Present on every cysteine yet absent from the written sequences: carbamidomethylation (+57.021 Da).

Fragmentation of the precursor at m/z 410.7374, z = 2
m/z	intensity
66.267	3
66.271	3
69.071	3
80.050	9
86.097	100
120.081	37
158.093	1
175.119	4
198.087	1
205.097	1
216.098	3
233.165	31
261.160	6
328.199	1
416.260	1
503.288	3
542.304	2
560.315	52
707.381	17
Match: IFGSALGR (0.99)
Modifications: none; Calculated mass: 819.4603 Da; Explained intensity: 93%; Bond coverage: 5 of 7; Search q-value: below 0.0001; Protein: Uncharacterized protein (NVIE_016740, A0A060HS03); Taxon: Nitrososphaera viennensis; Precursor neutral mass: 819.460 Da; Order not fixed by the main ion series: A5-G7
Ion assignments:
66.267	3	?
66.271	3	?
69.071	3	?
80.050	9	?
86.097	100	Imm-L/I
120.081	37	Imm-F
158.093	1	y(1)-NH3
175.119	4	y(1)
198.087	1	GSA-H2O internal
205.097	1	FG internal
216.098	3	GSA internal
233.165	31	a(2)
261.160	6	b(2)
328.199	1	y(3)-NH3
416.260	1	y(4)
503.288	3	y(5)
542.304	2	y(6)-H2O
560.315	52	y(6)
707.381	17	y(7)

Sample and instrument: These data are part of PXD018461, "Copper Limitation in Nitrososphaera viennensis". The biological material was derived from Nitrososphaera viennensis EN76. Experimental condition: strain: EN76; material: cells; treatment: copper limitation (TETA chelator); time: 13 days; extract: TRIzol protein extract. Protease for the digest: trypsin. Spectra from Q Exactive Plus. These are deconvoluted peaks, so an ion of higher charge, the precursor included, can appear at its 1+ m/z.